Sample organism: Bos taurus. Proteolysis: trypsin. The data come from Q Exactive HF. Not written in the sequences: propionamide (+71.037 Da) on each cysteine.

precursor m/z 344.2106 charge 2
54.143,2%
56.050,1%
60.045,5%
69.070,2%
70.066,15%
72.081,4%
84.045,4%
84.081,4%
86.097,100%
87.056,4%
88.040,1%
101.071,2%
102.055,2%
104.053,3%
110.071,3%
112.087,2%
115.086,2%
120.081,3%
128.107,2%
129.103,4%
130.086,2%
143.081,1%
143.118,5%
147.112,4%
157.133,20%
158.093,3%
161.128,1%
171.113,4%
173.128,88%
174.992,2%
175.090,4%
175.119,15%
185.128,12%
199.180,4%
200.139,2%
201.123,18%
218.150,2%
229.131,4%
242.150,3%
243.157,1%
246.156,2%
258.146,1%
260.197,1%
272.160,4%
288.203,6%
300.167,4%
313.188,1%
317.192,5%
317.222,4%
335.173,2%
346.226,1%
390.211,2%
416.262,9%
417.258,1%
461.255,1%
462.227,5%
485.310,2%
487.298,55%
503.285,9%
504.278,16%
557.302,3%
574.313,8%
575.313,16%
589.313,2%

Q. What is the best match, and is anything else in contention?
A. SIAVAAR [probable, 95%]

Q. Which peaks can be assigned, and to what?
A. 86.097 is imm. L/I, 173.128 is a2, 487.298 is y5, 157.133 is internal IA-CO, 201.123 is b2, 175.119 is y1, 185.128 is internal IA, 416.262 is y4, 317.192 is y3, 60.045 is a1, 143.118 is internal AV-CO, 300.167 is y3-NH3, 272.160 is b3, 72.081 is imm. V, 171.113 is internal AV, 229.131 is y2-NH3, 158.093 is y1-NH3, 242.150 is internal AVA, 112.087 is imm. R-NH3, 115.086 is internal AA-CO, 246.156 is y2, 143.081 is internal AA, 313.188 is internal AVAA

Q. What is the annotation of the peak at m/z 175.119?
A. m/z 175.119 is labelled y1, which refers to the last residue (R), charge 1+.

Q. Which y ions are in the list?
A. y1, y2, y3, y4 and y5.

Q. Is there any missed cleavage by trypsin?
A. None were missed.